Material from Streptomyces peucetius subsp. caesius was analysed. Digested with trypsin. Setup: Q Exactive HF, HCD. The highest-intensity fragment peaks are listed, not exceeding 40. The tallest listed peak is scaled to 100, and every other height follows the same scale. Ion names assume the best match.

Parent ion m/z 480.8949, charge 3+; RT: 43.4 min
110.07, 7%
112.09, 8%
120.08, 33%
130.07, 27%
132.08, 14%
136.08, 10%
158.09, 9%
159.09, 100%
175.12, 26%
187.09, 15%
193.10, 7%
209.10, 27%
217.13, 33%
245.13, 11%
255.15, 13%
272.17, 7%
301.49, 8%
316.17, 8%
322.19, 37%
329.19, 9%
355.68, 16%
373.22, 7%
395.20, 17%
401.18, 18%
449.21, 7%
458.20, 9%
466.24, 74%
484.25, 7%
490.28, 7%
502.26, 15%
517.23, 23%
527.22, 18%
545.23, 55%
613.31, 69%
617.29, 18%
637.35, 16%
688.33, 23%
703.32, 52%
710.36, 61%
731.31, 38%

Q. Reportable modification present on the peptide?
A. No.

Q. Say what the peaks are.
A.
ion	m/z
immonium R-NH3	112.09
immonium F	120.08
immonium Y	136.08
y1-NH3+	158.09
immonium W	159.09
y1+	175.12
internal-PF-CO	217.13
internal-PF	245.13
internal-PFA	316.17
y6++	355.68
y3+	395.20
b3+	401.18
y4-NH3+	449.21
b4+	458.20
y4+	466.24
a5+	517.23
b5-H2O+	527.22
b5+	545.23
y5+	613.31
a6+	703.32
y6+	710.36
b6+	731.31

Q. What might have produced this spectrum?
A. REDGSWPFAGYR
How sure: confident

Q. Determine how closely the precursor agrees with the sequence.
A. m/z (calc) = 480.8933; error = +3.2 ppm.

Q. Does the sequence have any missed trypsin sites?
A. 1, C-terminal to R1.

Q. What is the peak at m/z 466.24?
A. At m/z 466.24: y4+, corresponding to the last 4 residues (AGYR), charge 1+.

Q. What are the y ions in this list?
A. y1, y3, y4, y5 and y6.